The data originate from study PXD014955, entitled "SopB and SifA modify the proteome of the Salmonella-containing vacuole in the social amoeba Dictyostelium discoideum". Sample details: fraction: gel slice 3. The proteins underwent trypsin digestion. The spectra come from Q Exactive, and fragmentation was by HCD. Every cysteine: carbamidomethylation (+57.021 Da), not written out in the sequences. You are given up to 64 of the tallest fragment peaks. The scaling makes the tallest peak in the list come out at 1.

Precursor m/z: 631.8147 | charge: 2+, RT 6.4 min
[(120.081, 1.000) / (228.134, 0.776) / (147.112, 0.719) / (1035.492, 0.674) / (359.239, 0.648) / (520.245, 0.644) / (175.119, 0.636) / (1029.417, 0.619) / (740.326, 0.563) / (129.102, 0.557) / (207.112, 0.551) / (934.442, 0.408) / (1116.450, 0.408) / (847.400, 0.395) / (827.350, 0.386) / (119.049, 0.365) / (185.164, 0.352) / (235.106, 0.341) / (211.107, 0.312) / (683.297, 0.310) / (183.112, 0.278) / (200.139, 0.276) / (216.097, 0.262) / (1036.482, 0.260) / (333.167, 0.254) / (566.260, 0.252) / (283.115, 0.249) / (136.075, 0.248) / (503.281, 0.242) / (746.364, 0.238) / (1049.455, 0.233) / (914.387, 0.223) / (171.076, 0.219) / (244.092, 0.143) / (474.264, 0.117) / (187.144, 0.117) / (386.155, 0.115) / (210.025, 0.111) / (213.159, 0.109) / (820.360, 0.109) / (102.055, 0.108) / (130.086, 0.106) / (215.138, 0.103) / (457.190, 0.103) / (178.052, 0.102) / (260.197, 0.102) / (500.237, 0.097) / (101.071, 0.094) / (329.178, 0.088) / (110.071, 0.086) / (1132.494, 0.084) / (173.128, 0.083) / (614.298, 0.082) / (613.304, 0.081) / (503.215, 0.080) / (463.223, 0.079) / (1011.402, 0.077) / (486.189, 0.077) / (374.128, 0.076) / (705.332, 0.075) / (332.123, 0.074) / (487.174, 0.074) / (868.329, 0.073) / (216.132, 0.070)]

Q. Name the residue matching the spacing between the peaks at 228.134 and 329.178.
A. Gap of 101.044 observed, consistent with residue mass 101.048 for threonine (T).

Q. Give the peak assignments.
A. 147.112 (y1) | 260.197 (y2) | 503.281 (y4) | 746.364 (y6) | 934.442 (y8) | 1035.492 (y9) | 228.134 (b2) | 329.178 (b3) | 129.102 (y1-H2O) | 130.086 (y1-NH3) | 1132.494 (y10-NH3) | 566.260 (y10-H2O++) | 211.107 (b2-NH3) | 500.237 (b5-NH3) | 200.139 (a2) | 487.174 (int. NENE) | 102.055 (imm E)

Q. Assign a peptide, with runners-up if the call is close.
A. LNTSTNENELK 0.99

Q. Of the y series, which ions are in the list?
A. y1, y2, y4, y6, y8 and y9.

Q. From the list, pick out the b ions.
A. b2 and b3.

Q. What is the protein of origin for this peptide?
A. Actin binding protein (frpA, Q54DR3, Dictyostelium discoideum), residues 411 to 421.